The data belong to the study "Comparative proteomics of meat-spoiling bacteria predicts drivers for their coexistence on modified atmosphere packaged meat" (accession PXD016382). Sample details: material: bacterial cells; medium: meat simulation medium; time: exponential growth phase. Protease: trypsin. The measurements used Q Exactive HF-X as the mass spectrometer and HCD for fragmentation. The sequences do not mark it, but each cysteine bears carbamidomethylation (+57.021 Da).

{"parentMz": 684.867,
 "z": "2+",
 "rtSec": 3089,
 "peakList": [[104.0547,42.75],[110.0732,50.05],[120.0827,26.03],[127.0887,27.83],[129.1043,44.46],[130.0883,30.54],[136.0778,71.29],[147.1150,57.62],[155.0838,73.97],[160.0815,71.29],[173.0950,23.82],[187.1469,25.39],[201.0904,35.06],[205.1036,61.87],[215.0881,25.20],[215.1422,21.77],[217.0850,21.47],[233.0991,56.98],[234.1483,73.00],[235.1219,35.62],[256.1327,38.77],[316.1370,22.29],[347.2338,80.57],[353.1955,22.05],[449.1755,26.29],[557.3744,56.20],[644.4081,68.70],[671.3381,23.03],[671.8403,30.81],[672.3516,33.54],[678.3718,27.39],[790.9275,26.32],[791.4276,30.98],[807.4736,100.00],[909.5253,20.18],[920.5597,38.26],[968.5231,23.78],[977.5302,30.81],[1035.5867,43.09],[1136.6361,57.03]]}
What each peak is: 807.4736 [y7], 347.2338 [y3], 136.0778 [imm(Y)], 644.4081 [y6], 205.1036 [a2], 147.1150 [y1], 1136.6361 [y10], 233.0991 [b2], 557.3744 [y5], 129.1043 [y1-H2O], 1035.5867 [y9], 104.0547 [imm(M)], 920.5597 [y8], 130.0883 [y1-NH3], 449.1755 [b4], 215.0881 [b2-H2O], 316.1370 [b3-H2O], 217.0850 [TD internal]
Assignment: MTTDLYSPISIK (confidence 0.99)
Modifications: none
Formula: C61H101N13O20S
Calculated monoisotopic mass: 1367.7007 Da
Share of listed intensity explained: 54%
Bond coverage: 8 of 11
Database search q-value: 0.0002
Species: Brochothrix thermosphacta
Precursor neutral mass: 1367.719 Da
Order not fixed by the main ion series: M1-T2, P8-I9, S10-I11